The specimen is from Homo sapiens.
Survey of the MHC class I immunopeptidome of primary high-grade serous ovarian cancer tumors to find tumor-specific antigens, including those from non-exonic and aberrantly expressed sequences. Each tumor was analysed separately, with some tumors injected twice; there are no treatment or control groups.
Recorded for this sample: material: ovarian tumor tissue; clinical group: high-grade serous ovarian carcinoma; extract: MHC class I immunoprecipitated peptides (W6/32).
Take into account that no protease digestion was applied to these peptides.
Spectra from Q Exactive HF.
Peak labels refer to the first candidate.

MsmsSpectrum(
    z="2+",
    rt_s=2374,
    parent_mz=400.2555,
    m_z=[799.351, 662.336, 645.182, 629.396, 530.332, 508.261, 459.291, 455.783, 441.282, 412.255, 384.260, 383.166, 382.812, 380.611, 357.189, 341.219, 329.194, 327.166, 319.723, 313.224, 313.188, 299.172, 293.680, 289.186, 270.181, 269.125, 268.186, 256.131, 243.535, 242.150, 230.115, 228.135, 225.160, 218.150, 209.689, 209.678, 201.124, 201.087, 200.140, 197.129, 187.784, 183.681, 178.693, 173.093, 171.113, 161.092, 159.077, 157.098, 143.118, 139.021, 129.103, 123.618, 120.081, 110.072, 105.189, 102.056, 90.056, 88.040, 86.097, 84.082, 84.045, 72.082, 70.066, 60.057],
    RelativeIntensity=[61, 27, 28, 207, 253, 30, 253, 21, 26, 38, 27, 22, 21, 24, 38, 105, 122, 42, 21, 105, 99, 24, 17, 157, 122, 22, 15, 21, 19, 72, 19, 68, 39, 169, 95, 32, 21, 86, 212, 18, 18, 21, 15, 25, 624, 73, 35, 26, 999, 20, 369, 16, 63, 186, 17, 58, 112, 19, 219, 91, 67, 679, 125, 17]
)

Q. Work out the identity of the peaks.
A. y(1) +A (90.056); y(2) +K (218.150); y(3) +A (289.186); y(5) +GI (459.291); y(6) +A (530.332); y(7) +V (629.396); b(2) +AV (171.113); b(3) +V (270.181); b(4) +A (341.219); y(2)-H2O (200.140); y(2)-NH3 (201.124); y(4)-H2O (384.260); a(2) (143.118); a(4) (313.224); int. VAG (228.135); int. AGI (242.150); int. AGIA (313.188); Imm-V (72.082); Imm-K-NH3 (84.082); Imm-L/I (86.097)

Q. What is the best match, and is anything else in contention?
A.
1) AVVAGIAKA - almost certain

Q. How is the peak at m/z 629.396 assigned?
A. m/z 629.396 is labelled y(7), which refers to the last 7 residues (VAGIAKA), charge 1+.

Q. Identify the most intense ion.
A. It is a(2) at m/z 143.118: the first 2 residues (AV), charge 1+, minus CO.

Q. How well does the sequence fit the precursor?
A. theoretical_mz=400.2554; error=+0.1 ppm.